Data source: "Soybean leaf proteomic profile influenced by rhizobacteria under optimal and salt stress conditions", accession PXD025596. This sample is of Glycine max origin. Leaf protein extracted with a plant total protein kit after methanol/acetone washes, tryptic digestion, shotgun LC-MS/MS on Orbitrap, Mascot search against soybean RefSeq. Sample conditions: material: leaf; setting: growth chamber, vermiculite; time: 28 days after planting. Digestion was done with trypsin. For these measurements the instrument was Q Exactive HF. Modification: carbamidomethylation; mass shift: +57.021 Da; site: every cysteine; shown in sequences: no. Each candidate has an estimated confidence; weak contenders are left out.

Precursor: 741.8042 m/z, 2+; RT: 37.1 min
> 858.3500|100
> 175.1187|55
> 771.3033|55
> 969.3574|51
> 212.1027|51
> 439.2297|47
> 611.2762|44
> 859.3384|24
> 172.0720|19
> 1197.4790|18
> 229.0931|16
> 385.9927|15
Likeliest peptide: NGGGPNQSCGDYTR - firm
Formula: C57H87N21O24S | Calculated monoisotopic mass: 1481.5954 Da | Explained intensity: 92% | Bonds covered: 8 of 13 | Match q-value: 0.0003 | From protein: Rapid ALkalinization Factor (LOC100817510, K7MWA5) | Residues: 88-101 | Measured neutral mass: 1481.594 Da | Order not fixed by the main ion series: N1-G2, P5-Q7, G10-D11, Y12-T13
Marked peaks:
b2 172.0720
y1 175.1187
internal-PN 212.1027
b3 229.0931
y3 439.2297
y5 611.2762
y6 771.3033
y7 858.3500
y8-17 969.3574
y10 1197.4790